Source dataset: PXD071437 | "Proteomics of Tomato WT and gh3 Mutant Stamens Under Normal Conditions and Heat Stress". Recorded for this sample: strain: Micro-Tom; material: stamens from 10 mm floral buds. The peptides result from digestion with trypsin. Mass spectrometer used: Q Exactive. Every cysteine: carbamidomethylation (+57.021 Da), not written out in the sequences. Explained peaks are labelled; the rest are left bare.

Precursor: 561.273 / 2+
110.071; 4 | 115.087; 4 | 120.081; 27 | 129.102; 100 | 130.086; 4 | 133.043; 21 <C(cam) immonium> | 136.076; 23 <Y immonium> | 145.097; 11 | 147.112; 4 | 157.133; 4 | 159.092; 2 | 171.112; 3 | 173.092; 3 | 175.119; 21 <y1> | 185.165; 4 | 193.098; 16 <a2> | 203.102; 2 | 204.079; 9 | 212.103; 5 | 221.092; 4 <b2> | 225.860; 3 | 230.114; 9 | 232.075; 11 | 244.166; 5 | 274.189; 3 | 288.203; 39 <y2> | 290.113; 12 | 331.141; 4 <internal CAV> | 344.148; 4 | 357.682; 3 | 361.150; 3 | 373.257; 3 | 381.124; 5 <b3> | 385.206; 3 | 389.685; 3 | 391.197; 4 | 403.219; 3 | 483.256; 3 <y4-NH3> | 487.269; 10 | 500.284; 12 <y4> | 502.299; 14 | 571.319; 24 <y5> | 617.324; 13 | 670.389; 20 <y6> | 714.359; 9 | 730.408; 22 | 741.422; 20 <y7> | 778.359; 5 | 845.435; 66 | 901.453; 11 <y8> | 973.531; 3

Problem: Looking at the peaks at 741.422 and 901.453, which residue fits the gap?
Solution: The peaks are 160.031 apart, matching cysteine (C) with carbamidomethylation with residue mass 160.031.

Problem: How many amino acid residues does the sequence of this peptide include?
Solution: 10 residues long.

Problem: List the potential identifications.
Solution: GYCAVAPDLR, near certain, 99%

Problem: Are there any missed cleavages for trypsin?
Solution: No, none.

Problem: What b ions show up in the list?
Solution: b2 and b3.

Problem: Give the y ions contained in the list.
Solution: y1, y2, y4, y5, y6, y7 and y8.

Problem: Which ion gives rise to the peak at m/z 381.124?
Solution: What appears at m/z 381.124 is b3, namely the first 3 residues (GYC), charge 1+.